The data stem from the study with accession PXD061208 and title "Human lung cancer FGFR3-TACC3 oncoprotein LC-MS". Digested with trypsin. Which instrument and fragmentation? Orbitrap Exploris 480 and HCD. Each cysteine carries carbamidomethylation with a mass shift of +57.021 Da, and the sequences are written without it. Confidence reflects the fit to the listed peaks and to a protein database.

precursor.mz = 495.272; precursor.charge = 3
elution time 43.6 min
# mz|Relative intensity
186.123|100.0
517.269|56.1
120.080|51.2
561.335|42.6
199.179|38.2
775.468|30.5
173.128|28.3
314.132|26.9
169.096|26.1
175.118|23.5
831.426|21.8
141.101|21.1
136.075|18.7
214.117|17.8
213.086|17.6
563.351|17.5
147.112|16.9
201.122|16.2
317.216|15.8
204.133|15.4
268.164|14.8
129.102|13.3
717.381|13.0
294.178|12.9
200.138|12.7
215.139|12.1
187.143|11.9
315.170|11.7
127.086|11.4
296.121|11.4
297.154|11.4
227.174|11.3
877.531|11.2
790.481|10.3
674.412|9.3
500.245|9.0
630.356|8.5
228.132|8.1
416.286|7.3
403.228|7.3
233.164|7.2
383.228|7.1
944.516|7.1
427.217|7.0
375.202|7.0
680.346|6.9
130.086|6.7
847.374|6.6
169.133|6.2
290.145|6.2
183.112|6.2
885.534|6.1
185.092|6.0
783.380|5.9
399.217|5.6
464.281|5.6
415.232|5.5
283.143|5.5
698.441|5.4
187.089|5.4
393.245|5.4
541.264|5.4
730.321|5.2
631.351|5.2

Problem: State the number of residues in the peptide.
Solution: Residues: 13.

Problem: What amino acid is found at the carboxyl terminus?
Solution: R (arginine).

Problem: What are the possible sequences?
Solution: LLPDTINSINLDR, 0.99

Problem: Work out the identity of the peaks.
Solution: y1 (175.118); y2 (290.145); y3 (403.228); y4 (517.269); y5 (630.356); y6 (717.381); y7 (831.426); y8 (944.516); b2 (227.174); y4-NH3 (500.245); a2 (199.179); int(PDT-H2O) (296.121); int(PDT) (314.132); int(LPDT) (427.217)
Looks chimeric with: NVTLPAVFK, 2+, precursor 494.79. Ions: y1 (147.112); b2 (214.117); y2 (294.178); y3 (393.245); y4 (464.281); y5 (561.335); y7 (775.468)